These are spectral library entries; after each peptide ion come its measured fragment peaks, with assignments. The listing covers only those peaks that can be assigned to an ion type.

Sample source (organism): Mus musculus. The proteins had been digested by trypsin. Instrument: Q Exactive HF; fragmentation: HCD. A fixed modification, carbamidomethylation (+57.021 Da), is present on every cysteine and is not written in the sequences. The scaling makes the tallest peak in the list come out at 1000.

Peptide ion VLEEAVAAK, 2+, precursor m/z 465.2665
(129.10 562) y1-H2O
(130.09 415) y1-NH3
(147.11 623) y1
(185.16 1000) a2
(200.14 52) y2-H2O
(201.12 83) y2-NH3
(213.16 242) b2
(218.15 212) y2
(242.15 91) int. AVA
(282.14 46) int. EAV-H2O
(289.19 481) y3
(300.15 89) int. EAV
(312.12 164) int. EEA-H2O
(330.13 305) int. EEA
(371.19 74) int. EAVA
(372.18 32) int. LEE
(388.25 155) y4
(429.20 119) int. EEAV
(443.21 72) int. LEEA
(459.29 152) y5
(524.27 59) b5-H2O
(570.32 38) y6-H2O
(588.34 355) y6
(699.36 104) y7-H2O
(717.37 506) y7
(830.46 186) y8
Confidence: very strong, 99%

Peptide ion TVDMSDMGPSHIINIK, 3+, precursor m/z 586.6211
(129.10 210) y1-H2O
(130.09 87) y1-NH3
(147.11 143) y1
(173.13 1000) a2
(183.11 74) b2-H2O
(201.12 754) b2
(260.20 53) y2
(316.15 70) b3
(334.11 40) int. DMS
(341.22 46) int. IIN
(357.22 19) y3-NH3
(374.24 76) y3
(449.13 62) int. DMSD
(487.32 61) y4
(489.79 36) y9++
(555.31 19) y10++
(656.34 46) y12++
(921.56 55) y8
(978.57 100) y9
(1311.67 19) y12
Confidence: very strong, 99%

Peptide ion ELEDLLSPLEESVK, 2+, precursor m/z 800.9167
(129.10 50) y1-H2O
(130.09 52) y1-NH3
(147.11 74) y1
(183.15 38) int. PL-CO
(199.07 51) int. ES-H2O
(199.18 20) int. LL-CO
(201.12 105) int. LS
(211.14 45) int. PL
(215.14 616) a2
(217.08 42) int. ES
(225.12 266) b2-H2O
(227.07 86) int. ED-H2O
(227.17 33) int. LL
(229.12 92) int. DL
(243.13 330) b2
(245.08 339) int. ED
(259.09 17) int. EE
(280.16 19) int. LSP-H2O
(298.17 34) int. LSP
(333.21 128) y3
(340.15 50) int. LED-H2O
(340.19 108) int. PLE
(342.20 38) int. DLL
(354.16 149) b3-H2O
(358.16 305) int. LED
(372.18 56) b3
(427.22 47) int. SPLE
(462.25 165) y4
(471.24 88) int. LEDL
(487.20 204) b4
(556.26 141) int. PLEES
(572.29 87) a5
(573.29 41) y5-H2O
(582.28 88) b5-H2O
(591.30 136) y5
(600.29 105) b5
(655.33 33) int. PLEESV
(704.38 21) y6
(783.42 39) y7-H2O
(870.45 55) y8-H2O
(888.46 1000) y8
(983.53 38) y9-H2O
(1001.55 550) y9
(1114.64 124) y10
(1229.66 168) y11
(1358.71 112) y12
Confidence: very strong, 99%

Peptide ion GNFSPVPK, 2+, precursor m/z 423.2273
(120.08 522) imm. F
(129.10 351) y1-H2O
(130.09 171) y1-NH3
(144.08 16) a2
(147.11 354) y1
(155.04 157) b2-NH3
(157.10 37) int. SP-CO
(169.13 103) int. PV-CO
(172.07 186) b2
(185.09 19) int. SP
(197.13 58) int. PV
(207.11 35) int. FS-CO
(217.10 55) int. FS-H2O
(226.15 149) y2-H2O
(235.11 45) int. FS
(244.16 1000) y2
(284.16 14) int. SPV
(301.13 14) b3-H2O
(302.11 47) b3-NH3
(319.14 12) b3
(343.24 19) y3
(389.14 42) b4-NH3
(431.23 10) int. FSPV
(440.28 144) y4
(527.32 109) y5
(674.38 57) y6
Confidence: very strong, 99%